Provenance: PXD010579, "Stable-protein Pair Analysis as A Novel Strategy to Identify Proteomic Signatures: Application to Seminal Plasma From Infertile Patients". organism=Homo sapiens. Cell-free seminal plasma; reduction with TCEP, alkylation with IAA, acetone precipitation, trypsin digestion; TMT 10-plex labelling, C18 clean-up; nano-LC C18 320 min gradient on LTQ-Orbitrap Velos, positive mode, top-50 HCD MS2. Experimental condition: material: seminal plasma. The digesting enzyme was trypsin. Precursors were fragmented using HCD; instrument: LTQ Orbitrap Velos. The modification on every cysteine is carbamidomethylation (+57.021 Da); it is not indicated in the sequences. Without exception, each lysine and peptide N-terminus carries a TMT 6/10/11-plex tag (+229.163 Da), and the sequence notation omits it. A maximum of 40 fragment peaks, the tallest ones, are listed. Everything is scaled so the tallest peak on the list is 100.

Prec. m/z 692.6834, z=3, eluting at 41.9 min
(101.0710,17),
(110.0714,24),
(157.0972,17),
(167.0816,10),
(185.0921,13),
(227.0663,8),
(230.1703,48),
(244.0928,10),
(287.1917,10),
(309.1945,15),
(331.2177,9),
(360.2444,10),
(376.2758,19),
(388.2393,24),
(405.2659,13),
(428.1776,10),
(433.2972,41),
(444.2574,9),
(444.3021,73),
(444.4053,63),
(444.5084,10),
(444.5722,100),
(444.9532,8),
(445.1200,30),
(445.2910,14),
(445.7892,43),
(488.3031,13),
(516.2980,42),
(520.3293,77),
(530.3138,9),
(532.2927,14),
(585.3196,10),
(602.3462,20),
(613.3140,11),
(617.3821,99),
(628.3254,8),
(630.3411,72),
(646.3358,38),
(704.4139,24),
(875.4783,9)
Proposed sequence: GTQNP[Oxidation]SQDQGNSPSGK (likely)
Observed mass: 2075.028 Da
What each peak is:
617.3821  y4+
520.3293  y3+
630.3411  b4+
230.1703  tag ion
516.2980  b3+
433.2972  y2+
388.2393  b2+
704.4139  y5+
602.3462  a4+
376.2758  y1+
157.0972  internal SP-CO
101.0710  Q immonium
309.1945  y4++
185.0921  internal SP
488.3031  a3+
613.3140  b4-NH3+
244.0928  internal QD
167.0816  internal SP-H2O
287.1917  b1+
360.2444  a2+
875.4783  y7+